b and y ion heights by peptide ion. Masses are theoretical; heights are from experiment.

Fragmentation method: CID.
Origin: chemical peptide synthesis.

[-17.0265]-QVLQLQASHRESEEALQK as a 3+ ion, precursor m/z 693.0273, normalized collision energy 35
[988.5211, 2] b9
[965.9845, 26] b17^2
[933.4524, 6] y8
[901.9552, 23] b16^2
[877.4450, 30] y15^2
[851.4622, 1] b8
[845.4132, 36] b15^2
[813.4157, 100] y14^2
[809.8947, 17] b14^2
[804.4098, 13] y7
[764.4301, 7] b7
[756.8737, 65] y13^2
[745.3734, 6] b13^2
[717.3777, 2] y6
[680.8521, 2] b12^2
[657.3259, 19] y11^2
[637.3360, 7] b11^2
[613.8098, 10] y10^2
[588.3351, 6] y5
[572.8147, 3] b10^2
[565.3344, 11] b5
[545.2804, 12] y9^2
[467.2298, 1] y8^2
[459.2926, 7] y4
[452.2504, 16] b4
[388.2554, 2] y3
[324.1918, 11] b3
[275.1714, 2] y2

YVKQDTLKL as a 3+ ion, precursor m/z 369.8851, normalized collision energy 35
[848.4512, 1] b7
[717.4141, 2] y6
[634.3195, 2] b5
[589.3555, 4] y5
[519.2925, 2] b4
[488.7767, 5] b8^2
[474.3286, 16] y4
[472.7924, 52] y8^2
[424.7292, 2] b7^2
[423.2582, 100] y7^2
[391.2340, 1] b3
[359.2107, 12] y6^2
[317.6634, 17] b5^2
[295.1814, 1] y5^2
[263.1390, 24] b2
[260.1969, 8] y2
[237.6679, 2] y4^2
[132.1019, 2] y1

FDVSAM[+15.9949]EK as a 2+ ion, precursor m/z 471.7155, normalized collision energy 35
[796.3182, 5] b7
[795.3553, 12] y7
[680.3284, 100] y6
[667.2756, 1] b6
[581.2599, 82] y5
[520.2402, 1] b5
[494.2279, 19] y4
[449.2031, 6] b4
[423.1908, 6] y3
[362.1711, 19] b3
[340.6678, 5] y6^2
[276.1554, 1] y2
[263.1026, 55] b2

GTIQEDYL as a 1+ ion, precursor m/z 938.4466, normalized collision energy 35
[807.3519, 100] b7
[780.3774, 5] y6
[667.2933, 9] y5
[644.2886, 15] b6
[539.2347, 2] y4
[529.2617, 5] b5
[400.2191, 1] b4

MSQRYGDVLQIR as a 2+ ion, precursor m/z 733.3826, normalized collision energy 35
[1291.6464, 6] b11
[1178.5623, 11] b10
[1050.5037, 5] b9
[963.5258, 17] y8
[937.4196, 7] b8
[838.3512, 74] b7
[800.4625, 10] y7
[743.4410, 2] y6
[723.3243, 3] b6
[667.8624, 2] y11^2
[666.3028, 8] b5
[628.4141, 100] y5
[624.3464, 6] y10^2
[589.7848, 2] b10^2
[560.3171, 5] y9^2
[529.3456, 4] y4
[525.7555, 2] b9^2
[503.2395, 7] b4
[469.2134, 1] b8^2
[416.2616, 2] y3
[288.2030, 2] y2

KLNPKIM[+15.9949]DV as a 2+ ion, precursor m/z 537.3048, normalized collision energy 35
[945.5074, 40] y8
[841.4964, 9] b7
[832.4233, 49] y7
[718.3804, 67] y6
[694.4610, 16] b6
[621.3276, 7] y5
[581.3770, 12] b5
[493.2327, 12] y4
[478.7653, 100] b8^2
[473.2573, 7] y8^2
[453.2820, 5] b4
[421.2519, 12] b7^2
[416.7153, 2] y7^2
[380.1486, 14] y3
[356.2292, 21] b3
[311.1674, 12] y5^2
[242.1863, 12] b2
[233.1132, 5] y2
[227.1446, 2] b4^2

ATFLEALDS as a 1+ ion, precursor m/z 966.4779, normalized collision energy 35
[861.4352, 100] b8
[794.3931, 4] y7
[746.4083, 90] b7
[647.3246, 4] y6
[633.3243, 39] b6
[562.2871, 12] b5
[534.2406, 4] y5
[433.2445, 2] b4

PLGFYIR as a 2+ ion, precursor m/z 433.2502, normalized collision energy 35
[768.4403, 15] y6
[691.3813, 2] b6
[655.3562, 100] y5
[598.3348, 5] y4
[451.2664, 10] y3
[415.2340, 10] b4
[288.2030, 1] y2
[268.1656, 3] b3
[211.1441, 16] b2
[175.1190, 2] y1

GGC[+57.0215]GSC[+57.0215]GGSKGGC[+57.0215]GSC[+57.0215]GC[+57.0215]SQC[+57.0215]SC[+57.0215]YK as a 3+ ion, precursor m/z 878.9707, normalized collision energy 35
[1703.5448, 4] b18
[1453.4963, 6] y12
[1396.4749, 3] y11
[1326.4620, 6] b15
[1309.4429, 11] y10
[1289.4417, 2] y24^2
[1260.9309, 7] y23^2
[1244.8997, 20] b24^2
[1239.4299, 9] b14
[1182.4084, 22] b13
[1180.9156, 100] y22^2
[1163.3679, 9] b23^2
[1152.4049, 37] y21^2
[1149.4122, 44] y9
[1108.8889, 86] y20^2
[1092.3907, 16] y8
[1083.3527, 13] b22^2
[1039.8367, 11] b21^2
[1028.8735, 87] y19^2
[1022.3779, 11] b12
[1000.3628, 27] y18^2
[971.8521, 22] y17^2
[965.3564, 8] b11
[959.8213, 9] b20^2
[932.3600, 36] y7
[928.3361, 18] y16^2
[908.3349, 20] b10
[895.7921, 4] b19^2
[864.2886, 82] y15^2
[852.2760, 31] b18^2
[845.3281, 16] y6
[835.7778, 30] y14^2
[807.2672, 21] y13^2
[780.2399, 18] b9
[772.2607, 12] b17^2
[743.7499, 19] b16^2
[727.2518, 26] y12^2
[717.2695, 34] y5
[698.7411, 16] y11^2
[693.2079, 5] b8
[663.7346, 8] b15^2
[655.2250, 27] y10^2
[636.1865, 10] b7
[620.2186, 3] b14^2
[591.7079, 4] b13^2
[579.1650, 6] b6
[575.2097, 1] y9^2
[557.2388, 21] y4
[546.6990, 2] y8^2
[483.1818, 2] b11^2
[470.2068, 14] y3
[466.6837, 3] y7^2
[454.6711, 3] b10^2
[419.1343, 9] b5
[359.1384, 1] y5^2
[310.1761, 6] y2
[275.0808, 4] b3

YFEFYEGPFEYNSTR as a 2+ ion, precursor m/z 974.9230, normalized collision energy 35
[1774.7272, 6] b14
[1673.6794, 3] b13
[1638.7070, 3] y13
[1586.6475, 5] b12
[1509.6644, 23] y12
[1472.6045, 5] b11
[1362.5961, 41] y11
[1309.5411, 17] b10
[1199.5327, 53] y10
[1180.4985, 10] b9
[1070.4901, 100] y9
[1013.4687, 41] y8
[936.3774, 28] b7
[916.4159, 29] y7
[893.3914, 30] y14^2
[879.3560, 41] b6
[819.8572, 13] y13^2
[769.3475, 11] y6
[755.3359, 8] y12^2
[750.3134, 42] b5
[681.8017, 4] y11^2
[640.3049, 17] y5
[600.2700, 7] y10^2
[587.2500, 11] b4
[535.7487, 1] y9^2
[477.2416, 8] y4
[458.7116, 5] y7^2
[440.1816, 7] b3
[363.1987, 4] y3
[311.1390, 6] b2